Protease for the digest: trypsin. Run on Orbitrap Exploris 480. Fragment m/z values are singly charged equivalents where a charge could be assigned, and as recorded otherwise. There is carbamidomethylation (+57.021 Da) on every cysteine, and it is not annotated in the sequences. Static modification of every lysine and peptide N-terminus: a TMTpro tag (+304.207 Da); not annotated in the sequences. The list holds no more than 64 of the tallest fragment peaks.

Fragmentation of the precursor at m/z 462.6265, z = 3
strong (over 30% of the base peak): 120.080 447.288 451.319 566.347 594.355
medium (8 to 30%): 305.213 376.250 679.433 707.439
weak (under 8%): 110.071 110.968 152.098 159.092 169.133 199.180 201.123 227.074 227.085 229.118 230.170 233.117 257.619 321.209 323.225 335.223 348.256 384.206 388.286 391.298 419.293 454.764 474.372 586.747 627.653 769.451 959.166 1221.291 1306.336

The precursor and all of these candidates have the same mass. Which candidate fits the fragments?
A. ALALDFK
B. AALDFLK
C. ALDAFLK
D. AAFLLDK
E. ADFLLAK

D, AAFLLDK. Count the b and y ions that match: 2 for A, 3 for B, 2 for C, 7 for D and 2 for E.

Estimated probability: 0.99
Marked peaks: 451.319: y1; 566.347: y2; 679.433: y3; 376.250: b1; 447.288: b2; 594.355: b3; 707.439: b4; 348.256: a1; 419.293: a2; 201.123: int(LD-CO); 229.118: int(LD); 120.080: imm(F); 305.213: intact tag